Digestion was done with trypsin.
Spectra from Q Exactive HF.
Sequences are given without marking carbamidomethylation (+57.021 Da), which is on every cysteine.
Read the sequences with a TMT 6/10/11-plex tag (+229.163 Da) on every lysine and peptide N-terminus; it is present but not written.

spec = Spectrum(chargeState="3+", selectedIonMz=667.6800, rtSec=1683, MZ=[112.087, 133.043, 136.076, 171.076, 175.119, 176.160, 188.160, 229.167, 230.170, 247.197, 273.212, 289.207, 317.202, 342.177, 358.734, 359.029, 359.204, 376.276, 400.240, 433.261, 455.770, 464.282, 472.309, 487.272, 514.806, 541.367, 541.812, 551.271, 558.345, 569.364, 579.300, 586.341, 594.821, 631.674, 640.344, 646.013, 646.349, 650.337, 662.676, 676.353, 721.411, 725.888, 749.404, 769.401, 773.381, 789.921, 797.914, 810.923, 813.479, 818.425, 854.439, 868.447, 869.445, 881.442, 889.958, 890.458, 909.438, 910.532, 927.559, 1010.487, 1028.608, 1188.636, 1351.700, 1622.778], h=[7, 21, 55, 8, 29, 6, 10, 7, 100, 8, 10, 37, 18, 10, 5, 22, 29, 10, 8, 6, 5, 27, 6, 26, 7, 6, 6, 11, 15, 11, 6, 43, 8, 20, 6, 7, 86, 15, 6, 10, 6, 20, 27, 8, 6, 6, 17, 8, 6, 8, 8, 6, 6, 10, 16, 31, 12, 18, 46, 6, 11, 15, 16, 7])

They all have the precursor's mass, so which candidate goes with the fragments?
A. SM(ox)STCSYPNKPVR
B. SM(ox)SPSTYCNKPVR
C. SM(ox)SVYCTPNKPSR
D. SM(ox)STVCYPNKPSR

Pick C, SM(ox)SVYCTPNKPSR. How many b and y ions does each candidate match? 5 for A, 5 for B, 16 for C and 9 for D.

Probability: 0.90
Explained peaks: 175.12: y1+, 359.20: y3+, 358.73: y4++, 927.56: y6+, 464.28: y6++, 1028.61: y7+, 514.81: y7++, 1188.64: y8+, 594.82: y8++, 1351.70: y9+, 676.35: y9++, 725.89: y10++, 769.40: y11++, 317.20: b1+, 551.27: b3+, 650.34: b4+, 342.18: y3-NH3+, 813.48: y5-NH3+, 910.53: y6-NH3+, 455.77: y6-NH3++, 400.24: b2-CH4SO+, 487.27: b3-CH4SO+, 586.34: b4-CH4SO+, 749.40: b5-CH4SO+, 909.44: b6-CH4SO+, 1010.49: b7-CH4SO+, 289.21: a1+, 646.35: precursor-CH4SO+++, 569.36: int(PNK), 112.09: immonium R-NH3, 133.04: immonium C(cam), 136.08: immonium Y, 230.17: tag ion